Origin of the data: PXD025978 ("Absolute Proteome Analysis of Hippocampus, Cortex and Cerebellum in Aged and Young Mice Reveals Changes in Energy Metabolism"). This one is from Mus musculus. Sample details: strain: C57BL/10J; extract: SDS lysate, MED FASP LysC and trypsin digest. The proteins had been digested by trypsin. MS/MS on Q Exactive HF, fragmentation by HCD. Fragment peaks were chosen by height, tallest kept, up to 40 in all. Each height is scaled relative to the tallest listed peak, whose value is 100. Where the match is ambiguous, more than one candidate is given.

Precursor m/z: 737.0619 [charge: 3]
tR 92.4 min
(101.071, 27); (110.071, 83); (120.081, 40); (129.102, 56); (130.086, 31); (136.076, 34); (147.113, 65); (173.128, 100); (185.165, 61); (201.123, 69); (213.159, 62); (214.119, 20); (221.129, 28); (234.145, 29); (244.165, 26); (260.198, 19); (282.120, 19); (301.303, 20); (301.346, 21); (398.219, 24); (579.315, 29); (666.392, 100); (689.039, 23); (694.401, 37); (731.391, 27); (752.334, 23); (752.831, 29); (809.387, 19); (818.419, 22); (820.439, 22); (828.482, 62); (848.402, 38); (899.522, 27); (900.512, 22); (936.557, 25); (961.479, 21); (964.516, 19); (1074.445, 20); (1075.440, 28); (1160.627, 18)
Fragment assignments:
ion	m/z
immonium Q	101.071
immonium H	110.071
y1-18	129.102
y1-17	130.086
y1	147.113
y2	234.145
b3	282.120
y18^3+	689.039
precursor-17^3+	731.391
b8-18	848.402
y17^2+	964.516
Proposed peptide: SGHEQVVEMLLDRSAPILSK
Confidence: 60%
Other contenders: -